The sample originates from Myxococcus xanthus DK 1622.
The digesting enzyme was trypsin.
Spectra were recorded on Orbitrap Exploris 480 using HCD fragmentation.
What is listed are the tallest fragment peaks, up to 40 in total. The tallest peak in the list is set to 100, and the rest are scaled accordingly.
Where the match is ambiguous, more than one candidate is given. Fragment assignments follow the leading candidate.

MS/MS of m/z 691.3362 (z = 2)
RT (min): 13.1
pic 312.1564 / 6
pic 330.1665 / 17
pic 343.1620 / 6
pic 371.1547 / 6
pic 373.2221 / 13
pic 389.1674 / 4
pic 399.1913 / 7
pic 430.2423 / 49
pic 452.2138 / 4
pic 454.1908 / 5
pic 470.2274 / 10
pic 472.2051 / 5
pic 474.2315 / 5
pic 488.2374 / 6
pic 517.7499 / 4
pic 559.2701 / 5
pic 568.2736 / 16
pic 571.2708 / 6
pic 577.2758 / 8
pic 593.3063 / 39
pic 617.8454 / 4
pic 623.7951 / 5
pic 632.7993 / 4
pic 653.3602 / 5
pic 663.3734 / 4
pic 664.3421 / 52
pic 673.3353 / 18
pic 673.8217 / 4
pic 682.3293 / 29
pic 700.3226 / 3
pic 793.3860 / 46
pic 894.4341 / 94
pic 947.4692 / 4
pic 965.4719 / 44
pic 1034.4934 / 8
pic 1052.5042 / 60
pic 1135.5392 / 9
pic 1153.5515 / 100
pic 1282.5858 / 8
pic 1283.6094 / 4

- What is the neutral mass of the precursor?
  By the relation M = (m/z − 1.00728) × 2, M is 1380.658 Da.

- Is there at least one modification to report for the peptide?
  No.

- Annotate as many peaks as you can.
  373.2221	y_3+ +PTR
430.2423	y_4+ +G
593.3063	y_5+ +Y
664.3421	y_6+ +A
793.3860	y_7+ +E
894.4341	y_8+ +T
965.4719	y_9+ +A
1052.5042	y_10+ +S
1153.5515	y_11+ +T
577.2758	y_11++
1282.5858	y_12+ +E
330.1665	b_3+ +VET
488.2374	b_5+ +SA
947.4692	y_9-H2O+
474.2315	y_9-H2O++
1034.4934	y_10-H2O+
517.7499	y_10-H2O++
1135.5392	y_11-H2O+
568.2736	y_11-H2O++
632.7993	y_12-H2O++
312.1564	b_3-H2O+
399.1913	b_4-H2O+
470.2274	b_5-H2O+
571.2708	b_6-H2O+
700.3226	b_7-H2O+
682.3293	p-H2O++
389.1674	int(ETSA)

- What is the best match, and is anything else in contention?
  1) VETSATEAYGPTR: 99%

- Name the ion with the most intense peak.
  The ion at m/z 1153.5515 is y_11+, corresponding to the last 11 residues (TSATEAYGPTR), charge 1+.

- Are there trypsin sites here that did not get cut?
  No site was missed.

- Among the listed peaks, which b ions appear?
  b3 and b5.